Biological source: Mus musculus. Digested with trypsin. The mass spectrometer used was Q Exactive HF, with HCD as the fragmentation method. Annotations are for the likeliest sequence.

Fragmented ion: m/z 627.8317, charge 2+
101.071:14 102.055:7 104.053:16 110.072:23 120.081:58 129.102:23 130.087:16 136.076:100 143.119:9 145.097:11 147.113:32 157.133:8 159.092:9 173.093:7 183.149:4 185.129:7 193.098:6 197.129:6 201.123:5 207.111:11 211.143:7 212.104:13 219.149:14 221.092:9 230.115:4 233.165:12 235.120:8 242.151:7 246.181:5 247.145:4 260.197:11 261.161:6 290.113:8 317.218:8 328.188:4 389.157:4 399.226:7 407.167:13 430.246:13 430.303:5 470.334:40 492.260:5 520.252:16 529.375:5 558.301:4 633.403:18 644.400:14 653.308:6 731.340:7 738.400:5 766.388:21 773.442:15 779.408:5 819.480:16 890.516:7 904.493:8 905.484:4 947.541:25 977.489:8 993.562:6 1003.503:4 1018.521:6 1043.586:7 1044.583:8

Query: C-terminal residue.
The residue is lysine (K).

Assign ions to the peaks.
  147.11 y(1) +K
  260.20 y(2) +L
  470.33 y(4) +PL
  633.40 y(5) +Y
  819.48 y(6) +W
  890.52 y(7) +A
  947.54 y(8) +G
  129.10 y(1)-H2O
  130.09 y(1)-NH3
  290.11 b(3)-H2O
  136.08 immonium Y
  159.09 immonium W

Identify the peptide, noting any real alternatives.
GSYGAWYPLLK
P(correct): 99%
Alternative assignments: nothing close
Looks chimeric with: FVPHGDIPNMEDVLAVK, 3+, precursor 627.66. Ions: y(2) 246.18, b(2) 247.15, y(3) 317.22, y(4) 430.30, y(5) 529.38, y(6) 644.40, b(6) 653.31, b(7) 766.39, y(7) 773.44, b(9) 977.49, y(9) 1018.52